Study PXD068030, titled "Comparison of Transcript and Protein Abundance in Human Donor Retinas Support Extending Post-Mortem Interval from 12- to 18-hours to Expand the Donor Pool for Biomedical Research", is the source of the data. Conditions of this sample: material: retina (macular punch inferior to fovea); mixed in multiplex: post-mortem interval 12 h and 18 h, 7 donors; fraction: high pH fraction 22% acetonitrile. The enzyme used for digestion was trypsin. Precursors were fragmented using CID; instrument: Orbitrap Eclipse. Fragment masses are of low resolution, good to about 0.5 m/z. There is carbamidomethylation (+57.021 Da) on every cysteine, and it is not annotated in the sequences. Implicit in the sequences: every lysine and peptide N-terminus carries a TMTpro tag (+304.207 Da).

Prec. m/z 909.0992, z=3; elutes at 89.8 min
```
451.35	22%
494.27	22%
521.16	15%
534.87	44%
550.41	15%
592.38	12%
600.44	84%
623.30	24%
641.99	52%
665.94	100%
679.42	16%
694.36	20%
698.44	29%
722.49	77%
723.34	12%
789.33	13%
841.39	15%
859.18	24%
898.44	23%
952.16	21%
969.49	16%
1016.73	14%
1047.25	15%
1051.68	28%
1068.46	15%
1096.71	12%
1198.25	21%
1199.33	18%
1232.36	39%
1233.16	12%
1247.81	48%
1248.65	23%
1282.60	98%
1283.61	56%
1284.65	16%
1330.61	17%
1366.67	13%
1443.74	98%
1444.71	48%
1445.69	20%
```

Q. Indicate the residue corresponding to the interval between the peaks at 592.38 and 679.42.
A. Difference 87.04, in line with serine (S) (residue mass 87.03).

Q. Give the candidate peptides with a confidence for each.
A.
1) DTASPYEMMLPSEAGFAEYVGR (99%)

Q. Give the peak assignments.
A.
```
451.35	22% [n/a]
494.27	22% [y4]
521.16	15% [b2]
534.87	44% [b7++]
550.41	15% [n/a]
592.38	12% [b3]
600.44	84% [b8++]
623.30	24% [y5]
641.99	52% [y12++]
665.94	100% [b9++]
679.42	16% [b4]
694.36	20% [y6]
698.44	29% [y13++]
722.49	77% [b10++]
723.34	12% [n/a]
789.33	13% [n/a]
841.39	15% [y7]
859.18	24% [n/a]
898.44	23% [y8]
952.16	21% [n/a]
969.49	16% [y9]
1016.73	14% [b16++]
1047.25	15% [n/a]
1051.68	28% [n/a]
1068.46	15% [b7]
1096.71	12% [n/a]
1198.25	21% [b19++]
1199.33	18% [n/a]
1232.36	39% [n/a]
1233.16	12% [n/a]
1247.81	48% [b20++]
1248.65	23% [n/a]
1282.60	98% [y12]
1283.61	56% [y12 isotope]
1284.65	16% [n/a]
1330.61	17% [b9]
1366.67	13% [n/a]
1443.74	98% [b10]
1444.71	48% [b10 isotope]
1445.69	20% [n/a]
```

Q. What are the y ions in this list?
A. y4, y5, y6, y7, y8, y9, y12 and y13.

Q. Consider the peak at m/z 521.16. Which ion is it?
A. The peak at m/z 521.16 belongs to b2, i.e. the first 2 residues (DT), charge 1+.

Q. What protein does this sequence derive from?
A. Thiosulfate sulfurtransferase (TST, Q16762), residues 66 to 87.

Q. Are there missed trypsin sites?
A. No missed sites.